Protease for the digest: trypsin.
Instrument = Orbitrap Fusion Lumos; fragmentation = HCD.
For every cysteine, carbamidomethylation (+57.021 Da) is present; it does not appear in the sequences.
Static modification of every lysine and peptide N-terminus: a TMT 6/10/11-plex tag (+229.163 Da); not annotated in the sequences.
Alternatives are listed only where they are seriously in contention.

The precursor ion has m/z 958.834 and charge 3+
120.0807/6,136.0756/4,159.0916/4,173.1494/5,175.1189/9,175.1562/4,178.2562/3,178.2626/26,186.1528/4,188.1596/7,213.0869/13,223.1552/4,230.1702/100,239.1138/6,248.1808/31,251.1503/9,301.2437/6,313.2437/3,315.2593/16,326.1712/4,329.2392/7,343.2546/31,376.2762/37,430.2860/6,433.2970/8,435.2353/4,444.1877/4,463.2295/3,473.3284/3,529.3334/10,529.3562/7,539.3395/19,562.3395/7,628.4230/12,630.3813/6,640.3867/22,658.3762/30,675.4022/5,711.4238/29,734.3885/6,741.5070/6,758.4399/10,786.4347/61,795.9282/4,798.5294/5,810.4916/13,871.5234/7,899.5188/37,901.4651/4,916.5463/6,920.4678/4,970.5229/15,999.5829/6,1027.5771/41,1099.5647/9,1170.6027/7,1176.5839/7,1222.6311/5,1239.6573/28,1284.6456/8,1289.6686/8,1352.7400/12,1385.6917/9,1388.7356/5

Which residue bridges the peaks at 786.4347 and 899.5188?
The separation is 113.0841, consistent with leucine or isoleucine (L/I) at residue mass 113.0841.

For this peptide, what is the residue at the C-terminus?
Lysine, symbol K.

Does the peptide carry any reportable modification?
No, there is none to report.

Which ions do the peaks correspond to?
136.0756 (Y immonium); 159.0916 (W immonium); 213.0869 (internal PD); 223.1552 (internal LH-CO); 230.1702 (intact tag); 239.1138 (internal HT); 251.1503 (internal LH); 315.2593 (a1); 326.1712 (internal PDL); 343.2546 (b1); 376.2762 (y1); 444.1877 (internal WEQ); 463.2295 (internal PDLH); 529.3334 (b2); 539.3395 (y2); 630.3813 (a3); 640.3867 (y3); 658.3762 (b3); 711.4238 (y4); 758.4399 (a4); 786.4347 (b4); 795.9282 (b11^2); 810.4916 (y5); 871.5234 (a5); 899.5188 (b5); 970.5229 (y6); 999.5829 (a6); 1027.5771 (b6); 1099.5647 (y7); 1170.6027 (y8); 1222.6311 (b8-NH3); 1239.6573 (b8); 1284.6456 (y9); 1352.7400 (b9); 1385.6917 (y10)

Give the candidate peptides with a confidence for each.
IWEQIQPDLHTNAECVATYK, firm, 99%

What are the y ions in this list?
y1, y2, y3, y4, y5, y6, y7, y8, y9 and y10.

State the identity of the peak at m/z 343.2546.
For m/z 343.2546, the assignment is b1: the first residue (I), charge 1+.

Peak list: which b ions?
b1, b2, b3, b4, b5, b6, b8, b9 and b11.